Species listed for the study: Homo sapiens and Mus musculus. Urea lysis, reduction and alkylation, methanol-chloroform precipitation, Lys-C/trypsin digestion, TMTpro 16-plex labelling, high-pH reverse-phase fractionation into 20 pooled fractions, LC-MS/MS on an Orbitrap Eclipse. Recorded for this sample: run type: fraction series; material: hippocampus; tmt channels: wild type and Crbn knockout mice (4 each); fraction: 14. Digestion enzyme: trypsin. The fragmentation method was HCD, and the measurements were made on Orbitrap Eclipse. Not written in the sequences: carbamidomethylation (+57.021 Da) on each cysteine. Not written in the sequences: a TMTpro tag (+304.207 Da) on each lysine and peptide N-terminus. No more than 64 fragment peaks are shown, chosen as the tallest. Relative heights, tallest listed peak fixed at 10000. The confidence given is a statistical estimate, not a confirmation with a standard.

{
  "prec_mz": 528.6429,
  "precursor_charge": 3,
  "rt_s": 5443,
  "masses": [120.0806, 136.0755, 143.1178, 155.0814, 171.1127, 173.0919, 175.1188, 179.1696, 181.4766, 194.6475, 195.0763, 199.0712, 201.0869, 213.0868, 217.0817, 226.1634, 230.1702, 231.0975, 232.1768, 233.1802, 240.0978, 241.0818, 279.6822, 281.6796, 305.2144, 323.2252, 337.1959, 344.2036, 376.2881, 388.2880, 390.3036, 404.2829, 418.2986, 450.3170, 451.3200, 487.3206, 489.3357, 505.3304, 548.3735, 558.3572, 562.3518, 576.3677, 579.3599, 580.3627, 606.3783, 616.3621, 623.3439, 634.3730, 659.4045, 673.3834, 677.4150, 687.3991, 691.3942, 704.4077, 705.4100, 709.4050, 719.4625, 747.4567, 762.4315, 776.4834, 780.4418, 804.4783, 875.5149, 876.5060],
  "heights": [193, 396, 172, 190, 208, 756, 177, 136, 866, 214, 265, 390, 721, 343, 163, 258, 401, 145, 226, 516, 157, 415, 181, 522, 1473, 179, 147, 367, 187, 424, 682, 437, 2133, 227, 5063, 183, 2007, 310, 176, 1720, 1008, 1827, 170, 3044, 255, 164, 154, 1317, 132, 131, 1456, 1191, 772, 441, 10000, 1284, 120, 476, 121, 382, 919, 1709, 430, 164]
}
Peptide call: IASEVAEEK
Confidence in the match: confident, 99%
Not ruled out: none in contention
Mods: only the fixed ones
Molecular formula: C57[13C]14H120N12[15N]4O23
Calculated mass: 1582.9063 Da
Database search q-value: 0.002
Protein: Glycerol-3-phosphate dehydrogenase [NAD(+)], cytoplasmic (Gpd1, P13707)
Taxon: Mus musculus
Observed mass: 1582.907 Da
Specificity: one end was not made by the enzyme
Fragment ions: 451.3200 [y1] | 226.1634 [y1^2] | 580.3627 [y2] | 709.4050 [y3] | 780.4418 [y4] | 418.2986 [b1] | 489.3357 [b2] | 576.3677 [b3] | 705.4100 [b4] | 804.4783 [b5] | 875.5149 [b6] | 562.3518 [y2-18] | 281.6796 [y2-18^2] | 691.3942 [y3-18] | 762.4315 [y4-18] | 558.3572 [b3-18] | 687.3991 [b4-18] | 390.3036 [a1] | 548.3735 [a3] | 677.4150 [a4] | 776.4834 [a5] | 143.1178 [internal VA-28] | 171.1127 [internal VA] | 173.0919 [internal AE-28] | 199.0712 [internal SE-18] | 201.0869 [internal AE] | 217.0817 [internal SE] | 305.2144 [whole tag]